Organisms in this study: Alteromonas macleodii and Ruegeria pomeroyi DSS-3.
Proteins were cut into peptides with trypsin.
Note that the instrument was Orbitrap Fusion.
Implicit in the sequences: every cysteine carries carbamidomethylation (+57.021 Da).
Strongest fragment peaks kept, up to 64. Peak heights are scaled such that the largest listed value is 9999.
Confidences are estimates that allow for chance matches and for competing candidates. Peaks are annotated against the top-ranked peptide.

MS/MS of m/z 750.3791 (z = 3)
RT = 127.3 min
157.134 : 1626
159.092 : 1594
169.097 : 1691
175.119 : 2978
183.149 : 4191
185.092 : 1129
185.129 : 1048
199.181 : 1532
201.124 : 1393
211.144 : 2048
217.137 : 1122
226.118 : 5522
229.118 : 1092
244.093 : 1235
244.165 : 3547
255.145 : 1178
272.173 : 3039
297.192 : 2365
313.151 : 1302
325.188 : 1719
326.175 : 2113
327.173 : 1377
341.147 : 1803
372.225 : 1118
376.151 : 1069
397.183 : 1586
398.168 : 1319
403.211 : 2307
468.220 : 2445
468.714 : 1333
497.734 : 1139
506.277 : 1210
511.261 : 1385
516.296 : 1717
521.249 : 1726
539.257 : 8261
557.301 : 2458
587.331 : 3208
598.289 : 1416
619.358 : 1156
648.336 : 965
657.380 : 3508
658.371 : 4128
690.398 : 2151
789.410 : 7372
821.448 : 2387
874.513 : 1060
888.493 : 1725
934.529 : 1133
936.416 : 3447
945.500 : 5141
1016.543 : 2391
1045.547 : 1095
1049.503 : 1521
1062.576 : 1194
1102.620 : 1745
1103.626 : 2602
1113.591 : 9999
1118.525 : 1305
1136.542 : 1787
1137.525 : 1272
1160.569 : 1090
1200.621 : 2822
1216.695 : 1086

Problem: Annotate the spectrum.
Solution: {"int. AL-CO": 157.134, "int. AP": 169.097, "y1": 175.119, "int. SP": 185.092, "int. AL": 185.129, "int. LS": 201.124, "int. PQ": 226.118, "int. QD": 244.093, "y2-NH3": 255.145, "y2": 272.173, "int. SPAG": 313.151, "int. PAGV": 325.188, "int. PQD": 341.147, "b4": 397.183, "int. PQDG": 398.168, "y3": 403.211, "b5": 468.220, "b10++": 468.714, "a6": 511.261, "y4": 516.296, "b6-H2O": 521.249, "b6": 539.257, "y11++": 557.301, "y5": 587.331, "y6": 658.371, "y7": 789.410, "b10": 936.416, "y9": 945.500, "y10": 1016.543, "b11": 1049.503, "y11": 1113.591, "b12-H2O": 1118.525, "b12": 1136.542, "y12": 1200.621}

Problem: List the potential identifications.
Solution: TSHAAAPQDGLSPAGVMAALMPR, probability 0.99

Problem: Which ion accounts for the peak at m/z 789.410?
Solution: It is y7 at m/z 789.410: the last 7 residues (MAALMPR), charge 1+.

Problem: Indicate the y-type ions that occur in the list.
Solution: y1, y2, y3, y4, y5, y6, y7, y9, y10, y11 and y12.

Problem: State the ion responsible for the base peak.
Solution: m/z 1113.591 = y11; the last 11 residues (PAGVMAALMPR), charge 1+.